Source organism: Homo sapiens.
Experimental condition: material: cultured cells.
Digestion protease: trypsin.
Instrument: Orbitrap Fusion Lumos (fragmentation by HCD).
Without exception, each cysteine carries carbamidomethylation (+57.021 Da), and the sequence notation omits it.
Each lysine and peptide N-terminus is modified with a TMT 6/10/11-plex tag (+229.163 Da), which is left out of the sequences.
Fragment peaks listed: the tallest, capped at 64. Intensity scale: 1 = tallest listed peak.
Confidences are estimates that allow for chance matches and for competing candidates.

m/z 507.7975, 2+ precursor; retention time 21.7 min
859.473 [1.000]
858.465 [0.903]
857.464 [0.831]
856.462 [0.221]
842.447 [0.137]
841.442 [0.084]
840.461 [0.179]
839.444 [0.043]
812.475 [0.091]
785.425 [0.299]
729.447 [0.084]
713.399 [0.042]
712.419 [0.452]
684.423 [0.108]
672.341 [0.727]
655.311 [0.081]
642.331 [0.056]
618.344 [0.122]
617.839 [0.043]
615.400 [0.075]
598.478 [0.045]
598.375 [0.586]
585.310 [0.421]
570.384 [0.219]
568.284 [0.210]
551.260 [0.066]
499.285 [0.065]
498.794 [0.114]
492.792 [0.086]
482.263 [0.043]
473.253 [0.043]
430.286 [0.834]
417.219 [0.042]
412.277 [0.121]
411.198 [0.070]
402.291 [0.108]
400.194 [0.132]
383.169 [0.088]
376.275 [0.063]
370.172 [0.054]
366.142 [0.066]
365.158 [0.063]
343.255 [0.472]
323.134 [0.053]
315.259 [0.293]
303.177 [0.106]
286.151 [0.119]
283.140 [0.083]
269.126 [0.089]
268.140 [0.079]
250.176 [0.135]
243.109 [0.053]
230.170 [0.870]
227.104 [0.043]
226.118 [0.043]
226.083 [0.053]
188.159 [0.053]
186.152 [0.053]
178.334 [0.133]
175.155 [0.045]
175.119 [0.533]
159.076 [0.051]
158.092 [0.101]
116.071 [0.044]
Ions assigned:
ion	m/z
y1 +R	175.119
y2 +Q	303.177
y3 +N	417.219
y5 +PA	585.310
y6 +S	672.341
b1 +L	343.255
b2 +S	430.286
b4 +PA	598.375
b5 +N	712.419
y1-NH3	158.092
y2-NH3	286.151
y3-NH3	400.194
y5-NH3	568.284
y6-NH3	655.311
b2-H2O	412.277
a1	315.259
a2	402.291
a4	570.384
a5	684.423
precursor-H2O^2	498.794
precursor-NH3^2	499.285
int. NQ	243.109
int. PAN	283.140
int. SPAN	370.172
int. PANQ	411.198
whole tag	230.170
Likeliest peptide: LSPANQR
P(correct): 0.98
Runners-up: -
PTMs: only the fixed ones; Elemental formula: C40[13C]4H76N13[15N]O13; Calculated mass: 1013.5821 Da; Bond coverage: 5 of 6; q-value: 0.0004; Organism: Homo sapiens; Stretches of unproven order: P3-A4